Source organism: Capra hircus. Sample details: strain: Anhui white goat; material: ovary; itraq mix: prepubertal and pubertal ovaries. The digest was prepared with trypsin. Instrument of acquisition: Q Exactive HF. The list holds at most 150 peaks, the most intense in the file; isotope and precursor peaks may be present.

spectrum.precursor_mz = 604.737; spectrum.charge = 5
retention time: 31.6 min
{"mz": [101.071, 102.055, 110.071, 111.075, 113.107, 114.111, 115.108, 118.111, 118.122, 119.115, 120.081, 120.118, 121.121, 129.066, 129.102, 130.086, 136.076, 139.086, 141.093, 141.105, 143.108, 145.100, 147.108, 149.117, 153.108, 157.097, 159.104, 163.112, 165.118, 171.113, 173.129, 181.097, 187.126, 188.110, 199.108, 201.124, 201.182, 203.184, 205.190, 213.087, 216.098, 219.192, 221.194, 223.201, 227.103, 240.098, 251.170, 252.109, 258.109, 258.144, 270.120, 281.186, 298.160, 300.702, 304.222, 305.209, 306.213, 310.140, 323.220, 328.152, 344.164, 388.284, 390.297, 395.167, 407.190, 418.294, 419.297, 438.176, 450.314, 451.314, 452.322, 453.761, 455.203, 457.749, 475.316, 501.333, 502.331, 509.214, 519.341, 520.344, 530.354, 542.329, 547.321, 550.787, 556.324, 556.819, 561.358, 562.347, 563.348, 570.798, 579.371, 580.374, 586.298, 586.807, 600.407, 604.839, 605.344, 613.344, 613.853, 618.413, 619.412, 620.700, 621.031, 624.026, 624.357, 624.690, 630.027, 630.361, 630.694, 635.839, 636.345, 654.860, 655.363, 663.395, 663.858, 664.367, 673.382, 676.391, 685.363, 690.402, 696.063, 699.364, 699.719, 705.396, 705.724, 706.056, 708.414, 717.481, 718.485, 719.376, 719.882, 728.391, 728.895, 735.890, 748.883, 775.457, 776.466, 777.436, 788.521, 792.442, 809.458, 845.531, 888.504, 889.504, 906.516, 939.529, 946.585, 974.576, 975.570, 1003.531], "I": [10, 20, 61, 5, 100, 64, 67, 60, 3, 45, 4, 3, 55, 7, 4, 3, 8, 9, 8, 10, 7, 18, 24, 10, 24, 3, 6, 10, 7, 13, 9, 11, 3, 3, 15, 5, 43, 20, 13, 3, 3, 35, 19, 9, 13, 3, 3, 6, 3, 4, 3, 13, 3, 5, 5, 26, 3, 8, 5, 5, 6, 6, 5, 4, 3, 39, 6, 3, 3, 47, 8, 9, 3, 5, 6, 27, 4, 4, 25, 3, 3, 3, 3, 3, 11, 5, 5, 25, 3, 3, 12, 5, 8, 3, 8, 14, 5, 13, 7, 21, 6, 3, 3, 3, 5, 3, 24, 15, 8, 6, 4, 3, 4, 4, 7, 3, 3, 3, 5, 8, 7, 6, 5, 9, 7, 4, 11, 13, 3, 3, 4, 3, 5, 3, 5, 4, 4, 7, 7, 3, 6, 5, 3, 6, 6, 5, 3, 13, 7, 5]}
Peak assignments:
m/z 101.071: Imm-Q
m/z 102.055: Imm-E
m/z 110.071: Imm-H
m/z 111.075: Imm-H isotope
m/z 113.107: reporter ion
m/z 114.111: reporter ion
m/z 115.108: reporter ion
m/z 118.111: reporter ion
m/z 118.122: reporter ion
m/z 119.115: reporter ion
m/z 120.118: reporter ion
m/z 121.121: reporter ion
m/z 129.066: AG internal
m/z 171.113: VA internal
m/z 173.129: TV-CO internal
m/z 181.097: PT-H2O internal
m/z 199.108: PT internal
m/z 201.124: TV internal
m/z 216.098: NT internal
m/z 227.103: PE internal
m/z 240.098: EQ-H2O internal
m/z 252.109: HN internal
m/z 258.109: EQ internal
m/z 305.209: intact tag
m/z 306.213: intact tag isotope
m/z 390.297: a1
m/z 395.167: AGEH internal
m/z 418.294: b1
m/z 419.297: b1 isotope
m/z 451.314: y1
m/z 452.322: y1 isotope
m/z 453.761: y5^2+
m/z 501.333: b2-H2O
m/z 519.341: b2
m/z 520.344: b2 isotope
m/z 530.354: K(+304.21)P internal
m/z 547.321: b8-H2O^2+
m/z 556.324: b8^2+
m/z 561.358: y2-H2O
m/z 562.347: y2-NH3
m/z 563.348: y2-NH3 isotope
m/z 579.371: y2
m/z 580.374: y2 isotope
m/z 600.407: b3-H2O
m/z 613.344: b9^2+
m/z 618.413: b3
m/z 619.412: b3 isotope
m/z 630.027: b12^3+
m/z 630.361: b12^3+ isotope
m/z 630.694: b12^3+ 2nd isotope
m/z 654.860: b10-H2O^2+
m/z 655.363: b10-NH3^2+
m/z 663.395: TEK(+304.21) internal
m/z 663.858: b10^2+
m/z 690.402: y3-H2O
m/z 705.396: b14^3+
m/z 708.414: y3
m/z 717.481: b4
m/z 718.485: b4 isotope
m/z 719.376: b11-H2O^2+
m/z 719.882: b11-NH3^2+
m/z 728.391: b11^2+
m/z 728.895: b11^2+ isotope
m/z 777.436: NTEK(+304.21) internal
m/z 788.521: b5
m/z 792.442: y4-NH3
m/z 809.458: y4
m/z 845.531: b6
m/z 888.504: y5-H2O
m/z 889.504: y5-NH3
m/z 906.516: y5
m/z 946.585: a7
m/z 974.576: b7
Leading candidate: (+304.21)-ITVVAGEHNTEK(+304.21)PEPTEQK(+304.21) - confident, 99%
Modifications: an iTRAQ 8-plex tag on the N-terminus, an iTRAQ 8-plex tag on K12 and an iTRAQ 8-plex tag on K19
Bond coverage: 17 of 18
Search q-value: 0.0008
Source protein: Coagulation factor IX (F9, A0A452EIS8)
Protein positions: 276-294
Measured neutral mass: 3018.649 Da
Order taken from the database: P13-E14